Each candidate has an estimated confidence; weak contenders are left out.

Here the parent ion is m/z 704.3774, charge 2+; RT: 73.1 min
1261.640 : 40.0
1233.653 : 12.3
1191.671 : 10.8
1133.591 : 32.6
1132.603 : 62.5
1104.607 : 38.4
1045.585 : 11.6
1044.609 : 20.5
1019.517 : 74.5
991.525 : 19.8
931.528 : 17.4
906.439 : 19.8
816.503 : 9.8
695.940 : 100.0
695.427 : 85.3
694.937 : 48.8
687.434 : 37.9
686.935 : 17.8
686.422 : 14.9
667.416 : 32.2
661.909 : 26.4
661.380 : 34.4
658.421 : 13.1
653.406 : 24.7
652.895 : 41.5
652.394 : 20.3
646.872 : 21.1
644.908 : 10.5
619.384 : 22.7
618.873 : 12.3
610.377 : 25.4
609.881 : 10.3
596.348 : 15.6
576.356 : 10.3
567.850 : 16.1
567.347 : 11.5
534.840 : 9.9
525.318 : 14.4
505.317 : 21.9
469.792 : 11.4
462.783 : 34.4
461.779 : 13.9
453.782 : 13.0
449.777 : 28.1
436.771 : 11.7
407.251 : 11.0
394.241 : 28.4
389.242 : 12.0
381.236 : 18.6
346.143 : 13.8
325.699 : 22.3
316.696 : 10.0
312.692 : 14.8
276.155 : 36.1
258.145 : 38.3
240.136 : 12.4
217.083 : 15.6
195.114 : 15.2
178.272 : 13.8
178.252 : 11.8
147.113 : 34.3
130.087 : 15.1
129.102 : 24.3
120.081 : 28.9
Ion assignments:
* 147.113 = y1
* 276.155 = y2
* 389.242 = y3
* 816.503 = y7
* 931.528 = y8
* 1044.609 = y9
* 1191.671 = y10
* 596.348 = y10^2+
* 646.872 = y11^2+
* 217.083 = b2
* 906.439 = b8
* 1019.517 = b9
* 1132.603 = b10
* 1261.640 = b11
* 129.102 = y1-H2O
* 130.087 = y1-NH3
* 258.145 = y2-H2O
* 346.143 = b3-H2O
* 991.525 = a9
* 1104.607 = a10
* 1233.653 = a11
* 120.081 = immonium F
Top candidate: DTFLDRTGLIEK, 0.99
Chemical formula: C62H102N16O21 | Intensity explained: 37% | Backbone bonds with an ion: 9 of 11 | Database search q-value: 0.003 | Protein: Kanadaptin (SLC4A1AP, Q9BWU0) | Protein positions: 415-426 | Organism: Homo sapiens

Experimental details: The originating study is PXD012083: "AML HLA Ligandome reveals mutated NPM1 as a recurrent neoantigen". Source species: Homo sapiens. Conditions of this sample: clinical group: acute myeloid leukemia; extract: HLA-bound peptides (immunoprecipitation). No protease step here; the peptides were measured undigested. The data were collected using HCD fragmentation.